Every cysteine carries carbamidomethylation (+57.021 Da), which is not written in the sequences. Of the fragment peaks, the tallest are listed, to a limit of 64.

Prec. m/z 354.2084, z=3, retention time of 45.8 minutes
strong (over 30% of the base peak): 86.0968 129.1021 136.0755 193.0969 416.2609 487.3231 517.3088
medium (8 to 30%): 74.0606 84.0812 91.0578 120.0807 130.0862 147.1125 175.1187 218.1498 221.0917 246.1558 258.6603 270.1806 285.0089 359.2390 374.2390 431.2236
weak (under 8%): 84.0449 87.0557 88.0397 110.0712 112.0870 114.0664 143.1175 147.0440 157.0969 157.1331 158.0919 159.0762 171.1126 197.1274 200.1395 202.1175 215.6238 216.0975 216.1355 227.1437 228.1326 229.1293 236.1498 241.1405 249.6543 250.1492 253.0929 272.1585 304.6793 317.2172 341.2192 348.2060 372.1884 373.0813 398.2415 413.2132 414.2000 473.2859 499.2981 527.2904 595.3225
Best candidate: SKNTLTGLAR
Estimated confidence: high, 99%
Modified residues: none; Monoisotopic mass: 1059.6037 Da; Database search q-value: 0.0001; From protein: Vitellogenin-1 (Yp1, P02843)
Peak annotations: y1+ at 175.1187; y2+ at 246.1558; y3+ at 359.2390; y4+ at 416.2609; y5+ at 517.3088; b2+ at 216.1355; b4+ at 431.2236; y1-NH3+ at 158.0919; y2-NH3+ at 229.1293; y5-H2O+ at 499.2981; y5-H2O++ at 250.1492; b4-H2O+ at 413.2132; b4-NH3+ at 414.2000; prec-H2O+++ at 348.2060; internal-LTG at 272.1585; Imm-T at 74.0606; Imm-K-NH3 at 84.0812; Imm-L/I at 86.0968; Imm-N at 87.0557; Imm-R-NH3 at 112.0870

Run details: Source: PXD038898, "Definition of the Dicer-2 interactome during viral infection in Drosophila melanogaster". The sample analysed here came from Drosophila melanogaster. Whole flies lysed, anti-GFP immunoprecipitation (uMACS), methanol/ammonium acetate precipitation, reduction-alkylation, trypsin digestion; nanoLC C18 reversed-phase, Q Exactive Plus, positive mode DDA, HCD; spectral counting. Digestion of the proteins employed trypsin.